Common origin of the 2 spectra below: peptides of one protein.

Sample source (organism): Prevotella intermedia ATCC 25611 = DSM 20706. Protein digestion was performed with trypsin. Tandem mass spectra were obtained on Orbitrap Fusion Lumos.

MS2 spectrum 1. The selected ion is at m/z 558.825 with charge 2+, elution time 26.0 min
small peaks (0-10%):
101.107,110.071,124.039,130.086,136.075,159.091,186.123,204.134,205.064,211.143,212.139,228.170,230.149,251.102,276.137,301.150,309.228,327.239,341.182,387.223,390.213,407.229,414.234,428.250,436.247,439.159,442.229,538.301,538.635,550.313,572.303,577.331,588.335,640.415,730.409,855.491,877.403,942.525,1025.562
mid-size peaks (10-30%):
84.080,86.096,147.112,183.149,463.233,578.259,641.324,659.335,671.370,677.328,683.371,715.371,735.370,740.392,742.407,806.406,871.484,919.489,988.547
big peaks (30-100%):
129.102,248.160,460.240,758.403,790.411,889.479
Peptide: KVVLVDC(cam)GVK
Estimated confidence: 98%
Peaks accounted for: 147.112 -> y1, 463.233 -> y4, 578.259 -> y5, 677.328 -> y6, 790.411 -> y7, 889.479 -> y8, 988.547 -> y9, 228.170 -> b2, 327.239 -> b3, 129.102 -> y1-H2O, 130.086 -> y1-NH3, 211.143 -> b2-NH3, 309.228 -> b3-H2O, 101.107 -> a1, 550.313 -> prec-NH3++, 84.080 -> immonium K-NH3, 86.096 -> immonium L/I
Probable co-eluting peptide: KGDLTGSVLAM(ox)KPDTK (3+, m/z 559.63): 186.123 -> b2, 248.160 -> y2, 301.150 -> b3, 414.234 -> b4, 460.240 -> y4, 572.303 -> b6, 588.335 -> y5, 659.335 -> b7, 735.370 -> y6, 758.403 -> b8, 806.406 -> y7, 871.484 -> b9, 919.489 -> y8, 942.525 -> b10

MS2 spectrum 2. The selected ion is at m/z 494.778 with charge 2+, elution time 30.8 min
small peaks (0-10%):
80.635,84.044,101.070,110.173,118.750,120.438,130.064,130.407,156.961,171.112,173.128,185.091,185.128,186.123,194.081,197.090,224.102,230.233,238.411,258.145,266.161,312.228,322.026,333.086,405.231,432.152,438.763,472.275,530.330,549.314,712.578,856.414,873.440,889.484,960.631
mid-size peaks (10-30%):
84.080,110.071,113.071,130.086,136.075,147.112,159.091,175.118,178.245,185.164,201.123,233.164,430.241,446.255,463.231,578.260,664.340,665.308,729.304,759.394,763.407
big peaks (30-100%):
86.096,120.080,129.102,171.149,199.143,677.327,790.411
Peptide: VVLVDC(cam)GVK
Estimated confidence: 99%
Peaks accounted for: 147.112 -> y1, 463.231 -> y4, 578.260 -> y5, 677.327 -> y6, 790.411 -> y7, 889.484 -> y8, 199.143 -> b2, 312.228 -> b3, 129.102 -> y1-H2O, 130.086 -> y1-NH3, 171.149 -> a2, 333.086 -> internal DC(cam)G, 432.152 -> internal VDC(cam)G, 84.080 -> immonium K-NH3, 86.096 -> immonium L/I

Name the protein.
Carbamoyl phosphate synthase small chain (carA, A0A2D3LLD8).

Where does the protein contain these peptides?
KVVLVDCGVK (178-187), VVLVDCGVK (179-187).

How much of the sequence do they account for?
They account for 10 of the protein's 358 residues (3%).